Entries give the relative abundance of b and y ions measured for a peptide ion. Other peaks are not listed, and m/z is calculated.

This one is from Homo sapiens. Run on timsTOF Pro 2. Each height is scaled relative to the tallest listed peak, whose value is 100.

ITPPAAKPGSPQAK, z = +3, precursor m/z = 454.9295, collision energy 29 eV
1051.589   58 <y11>
954.537   37 <y10>
883.500   92 <y9>
812.462   52 <y8>
684.367   67 <y7>
587.315   73 <y6>
574.825   92 <y12²⁺>
530.293   79 <y5>
526.298   100 <y11²⁺>
480.282   67 <b5>
443.261   52 <y4>
406.735   87 <y8²⁺>
346.208   88 <y3>
342.687   78 <y7²⁺>

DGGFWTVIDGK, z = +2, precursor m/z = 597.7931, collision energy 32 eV
1079.552   28 <y10>
1022.531   23 <y9>
965.509   45 <y8>
818.441   89 <y7>
664.273   28 <b6>
632.361   100 <y6>
563.225   70 <b5>
531.314   26 <y5>
432.245   64 <y4>
377.146   79 <b4>
319.161   65 <y3>

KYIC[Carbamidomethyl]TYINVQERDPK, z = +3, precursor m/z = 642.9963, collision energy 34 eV
1155.587   41 <b9>
1098.590   27 <y9>
1056.518   44 <b8>
985.506   29 <y8>
942.475   39 <b7>
899.943   35 <y14²⁺>
871.463   43 <y7>
842.412   100 <b13²⁺>
829.391   12 <b6>
818.412   55 <y13²⁺>
772.395   31 <y6>
761.870   63 <y12²⁺>
681.854   9 <y11²⁺>
666.328   31 <b5>
644.336   10 <y5>
642.326   67 <b10²⁺>
565.280   14 <b4>
515.294   54 <y4>
405.250   33 <b3>
292.166   18 <b2>
244.166   60 <y2>

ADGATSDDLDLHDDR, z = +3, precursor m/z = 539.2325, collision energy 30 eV
1200.513   46 <y10>
1113.481   43 <y9>
883.427   60 <y7>
770.343   100 <y6>
715.313   44 <y13²⁺>
686.802   63 <y12²⁺>
655.316   76 <y5>
651.284   84 <y11²⁺>
600.760   46 <y10²⁺>
557.244   73 <y9²⁺>
542.232   85 <y4>
442.217   81 <y7²⁺>
416.178   46 <b5>
290.146   76 <y2>

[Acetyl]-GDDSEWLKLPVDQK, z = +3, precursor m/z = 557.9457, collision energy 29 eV
1126.662   22 <y9>
1086.510   25 <b9>
940.583   11 <y8>
845.331   24 <b7>
827.499   39 <y7>
786.899   42 <y13²⁺>
732.247   22 <b6>
729.385   41 <y12²⁺>
699.404   63 <y6>
671.872   53 <y11²⁺>
628.356   61 <y10²⁺>
586.320   100 <y5>
546.168   34 <b5>
489.267   26 <y4>
417.125   34 <b4>
390.198   57 <y3>
330.093   24 <b3>
293.663   58 <y5²⁺>
275.171   43 <y2>

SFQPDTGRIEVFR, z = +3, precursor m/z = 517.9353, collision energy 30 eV
1092.580   7 <y9>
889.416   5 <b8>
732.883   7 <y12²⁺>
676.294   11 <b6>
663.382   8 <y5>
659.349   17 <y11²⁺>
595.320   100 <y10²⁺>
550.298   12 <y4>
546.793   10 <y9²⁺>
489.280   30 <y8²⁺>
438.756   16 <y7²⁺>
421.256   8 <y3>
363.166   10 <b3>
235.108   10 <b2>

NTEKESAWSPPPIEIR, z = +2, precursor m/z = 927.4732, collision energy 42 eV
1252.668   38 <y11>
1165.636   74 <y10>
1094.599   67 <y9>
1033.458   42 <b9>
946.427   85 <b8>
908.520   62 <y8>
821.488   100 <y7>
760.347   92 <b7>
724.435   23 <y6>
627.382   33 <y5>
602.278   59 <b5>

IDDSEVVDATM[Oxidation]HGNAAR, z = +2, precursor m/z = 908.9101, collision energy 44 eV
1473.675   36 <y14>
1257.600   78 <y12>
1059.464   15 <y10>
944.437   14 <y9>
944.421   45 <b9>
873.400   67 <y8>
873.384   31 <b8>
772.352   46 <y7>
758.357   44 <b7>
659.288   44 <b6>
625.316   47 <y6>
560.220   39 <b5>
488.258   37 <y5>
317.193   100 <y3>

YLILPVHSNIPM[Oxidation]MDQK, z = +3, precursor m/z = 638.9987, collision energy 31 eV
1216.545   24 <y10>
1150.662   34 <b10>
1079.486   28 <y9>
1037.578   61 <b9>
876.463   72 <y15²⁺>
836.503   62 <b7>
820.912   33 <b14²⁺>
819.921   100 <y14²⁺>
765.327   67 <y6>
706.837   74 <y12²⁺>
668.274   45 <y5>
608.776   81 <y10²⁺>
521.239   45 <y4>
383.167   79 <y6²⁺>

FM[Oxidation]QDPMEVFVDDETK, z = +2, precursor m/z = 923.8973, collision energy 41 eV
1309.598   44 <y11>
1141.469   76 <b9>
952.462   45 <y8>
895.332   81 <b7>
853.394   94 <y7>
706.325   81 <y6>
607.257   100 <y5>
538.197   90 <b4>
492.230   90 <y4>
295.111   82 <b2>